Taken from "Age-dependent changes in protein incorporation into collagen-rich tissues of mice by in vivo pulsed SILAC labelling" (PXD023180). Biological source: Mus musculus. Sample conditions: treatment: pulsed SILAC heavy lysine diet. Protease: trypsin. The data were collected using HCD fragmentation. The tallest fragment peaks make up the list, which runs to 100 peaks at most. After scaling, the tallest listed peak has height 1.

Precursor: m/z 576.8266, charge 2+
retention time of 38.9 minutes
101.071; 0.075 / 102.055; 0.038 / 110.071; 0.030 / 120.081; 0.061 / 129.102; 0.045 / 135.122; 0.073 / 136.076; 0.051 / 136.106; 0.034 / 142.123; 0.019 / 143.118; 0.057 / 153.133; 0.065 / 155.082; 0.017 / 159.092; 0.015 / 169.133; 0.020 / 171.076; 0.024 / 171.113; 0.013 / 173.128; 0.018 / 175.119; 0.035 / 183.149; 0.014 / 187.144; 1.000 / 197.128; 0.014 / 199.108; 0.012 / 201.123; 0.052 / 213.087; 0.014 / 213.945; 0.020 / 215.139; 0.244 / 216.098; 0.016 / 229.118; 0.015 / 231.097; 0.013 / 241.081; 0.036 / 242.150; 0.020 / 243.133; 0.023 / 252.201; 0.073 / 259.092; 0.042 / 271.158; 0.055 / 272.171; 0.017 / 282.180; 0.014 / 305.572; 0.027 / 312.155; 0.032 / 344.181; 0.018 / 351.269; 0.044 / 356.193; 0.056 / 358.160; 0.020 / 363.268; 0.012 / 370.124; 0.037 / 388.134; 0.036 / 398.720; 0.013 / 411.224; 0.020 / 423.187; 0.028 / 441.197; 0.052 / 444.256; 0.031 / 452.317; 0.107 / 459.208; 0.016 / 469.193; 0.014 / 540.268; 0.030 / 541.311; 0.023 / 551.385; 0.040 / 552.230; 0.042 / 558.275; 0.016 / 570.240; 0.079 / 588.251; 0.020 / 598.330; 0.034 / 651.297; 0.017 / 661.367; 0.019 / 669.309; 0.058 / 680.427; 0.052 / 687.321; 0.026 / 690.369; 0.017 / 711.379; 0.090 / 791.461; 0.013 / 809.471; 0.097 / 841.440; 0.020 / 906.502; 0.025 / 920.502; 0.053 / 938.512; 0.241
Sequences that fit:
1) TLEEEVTVVK(+6) [confident, 99%]
PTMs: a heavy SILAC label on K10; Calculated monoisotopic mass: 1151.6381 Da; Precursor mass error: +0.5 ppm; Bond coverage: 8 of 9; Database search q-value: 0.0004; Protein match: Titin (Ttn, A2ASS6); Protein's organism: Mus musculus
Matched peaks: 102.055 -> imm E; 135.122 -> y1-H2O; 136.106 -> y1-NH3; 153.133 -> y1; 173.128 -> VT-CO internal; 187.144 -> a2; 197.128 -> b2-H2O; 201.123 -> VT internal; 215.139 -> b2; 229.118 -> EV internal; 231.097 -> EE-CO internal; 241.081 -> EE-H2O internal; 243.133 -> LE internal; 252.201 -> y2; 259.092 -> EE internal; 344.181 -> b3; 351.269 -> y3; 358.160 -> EEV internal; 370.124 -> EEE-H2O internal; 388.134 -> EEE internal; 452.317 -> y4; 459.208 -> EEVT internal; 551.385 -> y5; 680.427 -> y6; 791.461 -> y7-H2O; 809.471 -> y7; 920.502 -> y8-H2O; 938.512 -> y8